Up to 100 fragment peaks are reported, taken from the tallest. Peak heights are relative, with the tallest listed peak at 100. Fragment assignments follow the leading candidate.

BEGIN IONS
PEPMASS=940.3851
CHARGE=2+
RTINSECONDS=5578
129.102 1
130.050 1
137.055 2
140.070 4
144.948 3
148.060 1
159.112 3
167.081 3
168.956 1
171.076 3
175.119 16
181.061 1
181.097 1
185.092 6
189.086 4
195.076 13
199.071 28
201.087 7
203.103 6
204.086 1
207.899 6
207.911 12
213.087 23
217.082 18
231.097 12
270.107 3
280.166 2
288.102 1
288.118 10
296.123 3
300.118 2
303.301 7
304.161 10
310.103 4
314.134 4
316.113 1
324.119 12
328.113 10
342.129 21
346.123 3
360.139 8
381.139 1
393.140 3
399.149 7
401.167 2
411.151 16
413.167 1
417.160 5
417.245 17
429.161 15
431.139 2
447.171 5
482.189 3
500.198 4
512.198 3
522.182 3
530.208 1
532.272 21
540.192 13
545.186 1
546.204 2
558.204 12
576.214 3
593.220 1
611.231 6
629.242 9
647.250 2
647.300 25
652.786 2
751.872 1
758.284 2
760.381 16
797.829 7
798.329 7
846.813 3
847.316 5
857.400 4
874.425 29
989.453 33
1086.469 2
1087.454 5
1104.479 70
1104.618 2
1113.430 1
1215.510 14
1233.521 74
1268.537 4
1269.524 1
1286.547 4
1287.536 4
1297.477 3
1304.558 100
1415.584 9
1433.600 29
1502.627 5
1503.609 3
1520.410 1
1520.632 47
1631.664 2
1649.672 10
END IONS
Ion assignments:
* 175.119 = y1 +R
* 304.161 = y2 +E
* 417.245 = y3 +L
* 532.272 = y4 +D
* 647.300 = y5 +D
* 760.381 = y6 +L
* 874.425 = y7 +N
* 989.453 = y8 +D
* 1104.479 = y9 +D
* 1233.521 = y10 +E
* 1304.558 = y11 +A
* 652.786 = y11 2+
* 1433.600 = y12 +E
* 1520.632 = y13 +S
* 1649.672 = y14 +E
* 231.097 = b2 +ET
* 360.139 = b3 +E
* 447.171 = b4 +S
* 576.214 = b5 +E
* 647.250 = b6 +A
* 857.400 = y7-NH3
* 1086.469 = y9-H2O
* 1087.454 = y9-NH3
* 1215.510 = y10-H2O
* 1286.547 = y11-H2O
* 1287.536 = y11-NH3
* 1415.584 = y12-H2O
* 1502.627 = y13-H2O
* 1503.609 = y13-NH3
* 1631.664 = y14-H2O
* 213.087 = b2-H2O
* 342.129 = b3-H2O
* 429.161 = b4-H2O
* 558.204 = b5-H2O
* 629.242 = b6-H2O
* 758.284 = b7-H2O
* 203.103 = a2
* 189.086 = internal ES-CO
* 199.071 = internal ES-H2O
* 201.087 = internal EA
* 217.082 = internal ES
* 270.107 = internal SEA-H2O
* 288.118 = internal SEA
* 316.113 = internal AED
* 328.113 = internal ESE-H2O
* 346.123 = internal ESE
* 417.160 = internal ESEA
* 431.139 = internal AEDD
Shortlist:
- ETESEAEDDNLDDLER: 99%
Mods: none
Formula: C73H114N20O38
Precursor mass error: -2.5 ppm
Backbone bonds with an ion: 14 of 15
Protein match: Serine/arginine repetitive matrix protein 1 (Srrm1, Q52KI8)
Location: 912-927
Organism: Mus musculus
Stretches of unproven order: E1-T2

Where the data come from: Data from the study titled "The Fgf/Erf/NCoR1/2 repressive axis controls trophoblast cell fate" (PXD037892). Material from Mus musculus was analysed. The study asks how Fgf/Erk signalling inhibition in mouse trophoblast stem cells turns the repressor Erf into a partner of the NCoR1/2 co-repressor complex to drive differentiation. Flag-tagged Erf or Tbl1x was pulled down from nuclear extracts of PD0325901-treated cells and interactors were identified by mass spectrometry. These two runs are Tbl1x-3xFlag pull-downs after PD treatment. Recorded for this sample: strain: TSGFP trophoblast stem cell line; material: trophoblast stem cells; genotype: Tbl1x-3xFlag overexpression; treatment: PD0325901; dose: 3 µM; extract: anti-FLAG co-immunoprecipitation of nuclear extract, on-bead digest; method: Q Exactive HF. Cleaved with trypsin. Fragmentation | HCD.